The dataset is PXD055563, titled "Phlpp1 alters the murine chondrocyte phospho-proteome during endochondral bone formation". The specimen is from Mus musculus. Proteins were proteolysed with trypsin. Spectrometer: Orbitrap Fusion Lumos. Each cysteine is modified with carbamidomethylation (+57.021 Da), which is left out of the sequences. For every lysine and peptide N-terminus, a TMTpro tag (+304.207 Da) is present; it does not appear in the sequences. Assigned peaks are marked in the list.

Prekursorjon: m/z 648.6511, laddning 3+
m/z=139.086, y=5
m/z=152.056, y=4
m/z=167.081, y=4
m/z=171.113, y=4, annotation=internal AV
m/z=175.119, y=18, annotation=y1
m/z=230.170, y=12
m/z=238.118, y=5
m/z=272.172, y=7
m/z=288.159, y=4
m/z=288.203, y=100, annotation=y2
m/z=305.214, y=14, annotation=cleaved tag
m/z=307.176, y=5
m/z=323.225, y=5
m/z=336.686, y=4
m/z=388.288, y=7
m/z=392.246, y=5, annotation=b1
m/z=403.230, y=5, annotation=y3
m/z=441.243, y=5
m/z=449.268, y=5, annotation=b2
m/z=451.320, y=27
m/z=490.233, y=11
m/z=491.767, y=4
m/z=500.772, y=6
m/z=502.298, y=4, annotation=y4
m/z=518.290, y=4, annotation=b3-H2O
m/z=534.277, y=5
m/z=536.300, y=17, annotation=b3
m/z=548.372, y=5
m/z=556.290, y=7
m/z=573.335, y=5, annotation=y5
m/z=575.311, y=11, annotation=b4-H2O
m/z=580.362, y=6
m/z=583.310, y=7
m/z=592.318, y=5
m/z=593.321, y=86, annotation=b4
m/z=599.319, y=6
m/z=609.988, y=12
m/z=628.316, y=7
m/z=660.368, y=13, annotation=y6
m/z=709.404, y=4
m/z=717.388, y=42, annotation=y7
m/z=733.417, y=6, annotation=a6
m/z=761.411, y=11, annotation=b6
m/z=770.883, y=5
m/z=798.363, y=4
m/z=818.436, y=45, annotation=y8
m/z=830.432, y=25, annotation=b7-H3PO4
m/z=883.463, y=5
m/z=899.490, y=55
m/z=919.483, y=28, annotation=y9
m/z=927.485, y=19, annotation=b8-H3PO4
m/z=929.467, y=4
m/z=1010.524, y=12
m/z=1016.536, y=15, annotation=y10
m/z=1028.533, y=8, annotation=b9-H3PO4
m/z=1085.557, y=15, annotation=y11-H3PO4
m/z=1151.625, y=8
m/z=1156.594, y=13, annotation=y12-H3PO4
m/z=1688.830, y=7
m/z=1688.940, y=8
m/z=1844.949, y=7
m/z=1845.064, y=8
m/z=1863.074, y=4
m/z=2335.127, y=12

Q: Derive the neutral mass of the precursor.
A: That works out to 1942.931 Da: (m/z − 1.00728) × 3.

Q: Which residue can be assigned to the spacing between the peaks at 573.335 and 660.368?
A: The gap comes to 87.033. The residue that fits is serine (S), residue mass 87.032.

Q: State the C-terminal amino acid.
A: Arginine, R.

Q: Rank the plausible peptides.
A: SGSGPAS(+79.97)PTTGSAVDIR - 99%

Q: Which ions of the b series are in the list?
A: b1, b2, b3, b4 and b6.

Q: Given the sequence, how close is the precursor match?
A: From the calculated m/z, 648.6513, an error of -0.4 ppm follows.

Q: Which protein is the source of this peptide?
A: AHNAK nucleoprotein (Ahnak, E9Q616), residues 211 to 227.

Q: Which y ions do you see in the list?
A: y1, y2, y3, y4, y5, y6, y7, y8, y9 and y10.